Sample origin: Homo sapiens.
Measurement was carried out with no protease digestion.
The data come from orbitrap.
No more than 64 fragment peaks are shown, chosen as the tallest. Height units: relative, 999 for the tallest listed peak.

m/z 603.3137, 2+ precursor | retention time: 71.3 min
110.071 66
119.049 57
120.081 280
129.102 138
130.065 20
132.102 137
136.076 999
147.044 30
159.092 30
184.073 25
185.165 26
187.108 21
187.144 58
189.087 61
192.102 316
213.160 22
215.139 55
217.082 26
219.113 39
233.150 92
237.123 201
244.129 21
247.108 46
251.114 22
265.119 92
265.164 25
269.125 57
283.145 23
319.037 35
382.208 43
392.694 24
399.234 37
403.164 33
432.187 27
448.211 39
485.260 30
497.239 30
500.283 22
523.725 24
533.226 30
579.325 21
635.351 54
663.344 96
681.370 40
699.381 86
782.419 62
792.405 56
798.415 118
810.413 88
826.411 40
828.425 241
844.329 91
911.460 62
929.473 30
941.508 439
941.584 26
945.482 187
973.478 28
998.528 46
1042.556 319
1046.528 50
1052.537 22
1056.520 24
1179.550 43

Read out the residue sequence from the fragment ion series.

The precursor at m/z 603.3137 with charge 2+ has a neutral mass of 1204.613 Da.

y-ion ladder, read starting at the C-terminus, from H2O plus a proton (19.018):
y1 132.102: +113.084 = L/I
y2 233.150: +101.048 = T
y 699.381: +466.231 = residues not identified by this step
y 828.425: +129.044 = E
y 941.508: +113.083 = L/I
y 1042.556: +101.048 = T
Subtract the last y ion from the whole peptide (MH+): 163.06 = Y

The b series goes from the N-terminus, and its starting value is a proton (1.007):
b2 265.119: +264.112 = possibly T + Y (order not shown)
b 663.344: +398.225 = residues not identified by this step
b 826.411: +163.067 = Y
b 973.478: +147.067 = F
How far from the last b ion to MH+ minus water? 214.13 = possibly L/I + T (order not shown)

b 663.344 plus y 699.381 differs from the neutral mass plus two protons by 156.10 = R

YTIERYFTL matches; calculated mass 1204.613 Da. The mass differences alone cannot distinguish L from I.

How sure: near certain, 99%
Annotation: 120.081 Imm-F, 132.102 y1, 136.076 Imm-Y, 215.139 y2-H2O, 233.150 y2, 237.123 a2, 247.108 b2-H2O, 265.119 b2, 399.234 internal-IER, 500.283 internal-TIER, 635.351 a5, 663.344 b5, 681.370 y5-H2O, 699.381 y5, 798.415 a6, 810.413 y6-H2O, 826.411 b6, 828.425 y6, 941.508 y7, 945.482 a7, 973.478 b7, 1042.556 y8, 1056.520 b8-H2O